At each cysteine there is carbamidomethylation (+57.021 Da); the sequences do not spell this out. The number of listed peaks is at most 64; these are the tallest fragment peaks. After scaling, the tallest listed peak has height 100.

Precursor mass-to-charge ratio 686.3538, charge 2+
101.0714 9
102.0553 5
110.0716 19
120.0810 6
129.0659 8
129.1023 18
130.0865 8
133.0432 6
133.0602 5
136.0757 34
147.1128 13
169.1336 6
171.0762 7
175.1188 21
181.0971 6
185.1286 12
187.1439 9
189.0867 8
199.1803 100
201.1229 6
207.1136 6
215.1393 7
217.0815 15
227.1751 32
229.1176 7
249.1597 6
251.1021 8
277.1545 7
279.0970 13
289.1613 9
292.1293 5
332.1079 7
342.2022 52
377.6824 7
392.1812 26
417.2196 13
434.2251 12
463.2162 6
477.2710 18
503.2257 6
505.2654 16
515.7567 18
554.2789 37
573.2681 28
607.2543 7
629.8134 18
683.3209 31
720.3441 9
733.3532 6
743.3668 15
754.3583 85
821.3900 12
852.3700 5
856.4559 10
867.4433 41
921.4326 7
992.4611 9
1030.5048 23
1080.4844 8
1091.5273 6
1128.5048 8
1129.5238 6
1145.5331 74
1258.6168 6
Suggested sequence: IIDYLAEHQNR - confident
Formula: C60H94N18O19
Precursor mass error: -0.9 ppm
Matched intensity: 77%
Bond coverage: 10 of 10
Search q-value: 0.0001
From protein: Ankyrin repeat protein 1 (GL50803_005188, A8B595)
Protein's organism: Giardia intestinalis
Fragment assignments:
101.0714 9 Imm-Q
102.0553 5 Imm-E
110.0716 19 Imm-H
120.0810 6 none
129.0659 8 none
129.1023 18 none
130.0865 8 none
133.0432 6 none
133.0602 5 none
136.0757 34 Imm-Y
147.1128 13 none
169.1336 6 none
171.0762 7 none
175.1188 21 y1
181.0971 6 none
185.1286 12 internal LA
187.1439 9 none
189.0867 8 none
199.1803 100 a2
201.1229 6 internal ID-28
207.1136 6 none
215.1393 7 none
217.0815 15 none
227.1751 32 b2
229.1176 7 internal ID
249.1597 6 internal YL-28
251.1021 8 internal DY-28
277.1545 7 internal YL
279.0970 13 internal DY
289.1613 9 y2
292.1293 5 none
332.1079 7 none
342.2022 52 b3
377.6824 7 y6^2
392.1812 26 internal IDY
417.2196 13 y3
434.2251 12 y7^2
463.2162 6 internal DYLA
477.2710 18 a4
503.2257 6 none
505.2654 16 b4
515.7567 18 y8^2
554.2789 37 y4
573.2681 28 y9^2
607.2543 7 none
629.8134 18 y10^2
683.3209 31 y5
720.3441 9 none
733.3532 6 none
743.3668 15 none
754.3583 85 y6
821.3900 12 none
852.3700 5 none
856.4559 10 none
867.4433 41 y7
921.4326 7 none
992.4611 9 none
1030.5048 23 y8
1080.4844 8 none
1091.5273 6 none
1128.5048 8 y9-17
1129.5238 6 none
1145.5331 74 y9
1258.6168 6 y10

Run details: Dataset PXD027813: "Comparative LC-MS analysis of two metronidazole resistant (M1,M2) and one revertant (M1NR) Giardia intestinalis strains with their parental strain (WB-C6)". Species sampled: Giardia lamblia ATCC 50803. Recorded for this sample: material: trophozoite cells; medium: TYI-S-33; strain: WB-C6; genotype: parental, metronidazole sensitive. Digested with trypsin. MS2 spectra: HCD, acquired on Q Exactive Plus.